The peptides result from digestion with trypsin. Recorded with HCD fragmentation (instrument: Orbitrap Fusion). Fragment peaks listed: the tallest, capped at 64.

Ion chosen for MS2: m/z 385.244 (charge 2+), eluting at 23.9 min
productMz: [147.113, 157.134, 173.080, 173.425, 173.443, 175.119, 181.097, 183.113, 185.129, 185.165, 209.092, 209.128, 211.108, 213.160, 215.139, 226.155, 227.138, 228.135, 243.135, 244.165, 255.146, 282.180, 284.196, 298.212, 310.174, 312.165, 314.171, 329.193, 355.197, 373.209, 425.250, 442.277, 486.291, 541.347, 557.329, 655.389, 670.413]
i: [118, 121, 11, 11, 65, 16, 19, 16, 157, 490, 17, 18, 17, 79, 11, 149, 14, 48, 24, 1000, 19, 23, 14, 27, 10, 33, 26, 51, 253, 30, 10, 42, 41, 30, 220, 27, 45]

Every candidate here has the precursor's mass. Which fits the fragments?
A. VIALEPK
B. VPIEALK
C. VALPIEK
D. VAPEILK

Choice A, VIALEPK.

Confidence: 99%
Fragment annotation:
y1	147.113
int. IA-CO	157.134
int. IA	185.129
a2	185.165
b2	213.160
int. LE-CO	215.139
y2-H2O	226.155
y2-NH3	227.138
int. LE	243.135
y2	244.165
b3	284.196
int. IAL	298.212
int. ALE	314.171
y3-H2O	355.197
y3	373.209
y4	486.291
y5	557.329
y6	670.413